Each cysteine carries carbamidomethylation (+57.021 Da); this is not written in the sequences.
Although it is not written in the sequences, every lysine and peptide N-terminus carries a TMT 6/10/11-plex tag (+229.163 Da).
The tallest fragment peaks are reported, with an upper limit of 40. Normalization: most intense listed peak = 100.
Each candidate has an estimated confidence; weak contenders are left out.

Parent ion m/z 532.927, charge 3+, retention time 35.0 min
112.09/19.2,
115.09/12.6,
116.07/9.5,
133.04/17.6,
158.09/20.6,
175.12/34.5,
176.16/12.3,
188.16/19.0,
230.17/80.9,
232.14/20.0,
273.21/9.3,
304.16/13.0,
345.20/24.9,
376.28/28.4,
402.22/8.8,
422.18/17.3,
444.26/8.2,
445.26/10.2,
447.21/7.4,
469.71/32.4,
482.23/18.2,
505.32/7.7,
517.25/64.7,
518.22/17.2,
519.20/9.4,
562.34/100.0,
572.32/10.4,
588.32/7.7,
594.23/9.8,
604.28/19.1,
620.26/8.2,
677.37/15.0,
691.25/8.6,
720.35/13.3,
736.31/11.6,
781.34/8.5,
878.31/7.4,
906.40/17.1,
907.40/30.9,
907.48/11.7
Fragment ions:
  112.09 Imm-R-NH3
  133.04 Imm-C(cam)
  230.17 cleaved tag
  345.20 b1
  376.28 y1
  402.22 b2
  505.32 y2
  517.25 b3
  518.22 b7 2+
  519.20 internal DSCR
  562.34 y3
  604.28 b4
  677.37 y4
Matches:
- DGDSCRN[Deamidated]GEK: 0.99
Calculated mass: 1595.7615 Da | Intensity explained: 51% | Bond coverage: 8 of 9 | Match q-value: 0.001 | Source protein: PHD finger protein 3 (PHF3, Q92576) | Position in protein: 1669-1678 | Measured neutral mass: 1595.759 Da | Order not fixed by the main ion series: C5-R6

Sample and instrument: The material is from Homo sapiens. Recorded for this sample: strain: KKU-100; material: biliary tract cancer cells; extract: whole proteome. Digest: trypsin. Tandem mass spectra were obtained on Q Exactive.